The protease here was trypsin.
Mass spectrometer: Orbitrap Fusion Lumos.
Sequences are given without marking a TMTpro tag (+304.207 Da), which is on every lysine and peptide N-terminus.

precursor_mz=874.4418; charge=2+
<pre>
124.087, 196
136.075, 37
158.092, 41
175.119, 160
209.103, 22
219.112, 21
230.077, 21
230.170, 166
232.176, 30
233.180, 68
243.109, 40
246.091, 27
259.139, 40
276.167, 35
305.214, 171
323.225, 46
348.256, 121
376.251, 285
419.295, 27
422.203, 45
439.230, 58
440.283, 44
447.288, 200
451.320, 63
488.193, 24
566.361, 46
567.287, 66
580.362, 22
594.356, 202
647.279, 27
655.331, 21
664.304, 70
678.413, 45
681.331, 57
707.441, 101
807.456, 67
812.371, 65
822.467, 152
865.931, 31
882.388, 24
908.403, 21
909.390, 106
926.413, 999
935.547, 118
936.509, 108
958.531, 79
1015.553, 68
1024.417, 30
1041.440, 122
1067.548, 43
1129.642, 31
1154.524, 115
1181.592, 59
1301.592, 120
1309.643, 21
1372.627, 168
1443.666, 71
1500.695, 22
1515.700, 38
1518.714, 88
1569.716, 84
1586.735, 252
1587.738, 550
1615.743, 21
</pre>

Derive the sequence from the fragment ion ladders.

Precursor at m/z 874.4418 and 2+, hence neutral mass 1746.869 Da.

y ladder, read from the C-terminal end, beginning with water plus a proton (19.018):
y1 175.119: +156.101 = R
y2 276.167: +101.048 = T
y3 439.230: +163.063 = Y
y4 567.287: +128.057 = Q
y5 681.331: +114.044 = N
y6 812.371: +131.040 = M
y7 926.413: +114.042 = N
y8 1041.440: +115.027 = D
y9 1154.524: +113.084 = L/I
y10 1301.592: +147.068 = F
y11 1372.627: +71.035 = A
Interval from the last y ion to the full peptide (MH+): 375.25 = A with the terminal +304.21

The b-ion series, read from the N-terminus, with a start of 1.007 (one proton):
b1 376.251: +375.244 = A with the terminal +304.21
b2 447.288: +71.037 = A
b3 594.356: +147.068 = F
b4 707.441: +113.085 = L/I
b5 822.467: +115.026 = D
b6 936.509: +114.042 = N
b7 1067.548: +131.039 = M
b8 1181.592: +114.044 = N
b9 1309.643: +128.051 = Q
From the last b ion to the whole peptide (MH+ - H2O): 420.22 = an unresolved gap

Record: peptide AAFIDNMNQYTR, matched; mass 1746.868 Da, calculated. Caveat: nothing in these steps tells L from I.

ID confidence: 99%
Matched peaks: y1 +R (175.119); y2 +T (276.167); y3 +Y (439.230); y4 +Q (567.287); y5 +N (681.331); y6 +M (812.371); y7 +N (926.413); y8 +D (1041.440); y9 +I (1154.524); y10 +F (1301.592); y11 +A (1372.627); b1 +A (376.251); b2 +A (447.288); b3 +F (594.356); b4 +I (707.441); b5 +D (822.467); b6 +N (936.509); b7 +M (1067.548); b8 +N (1181.592); b9 +Q (1309.643); y1-NH3 (158.092); y2-NH3 (259.139); y3-NH3 (422.203); y5-NH3 (664.304); y7-H2O (908.403); y7-NH3 (909.390); y8-NH3 (1024.417); a1 (348.256); a2 (419.295); a3 (566.361); precursor-NH3²⁺ (865.931); internal AF (219.112); internal DN (230.077); internal NQ (243.109); internal NM (246.091); internal NMNQ (488.193); imm Y (136.075); cleaved tag (305.214)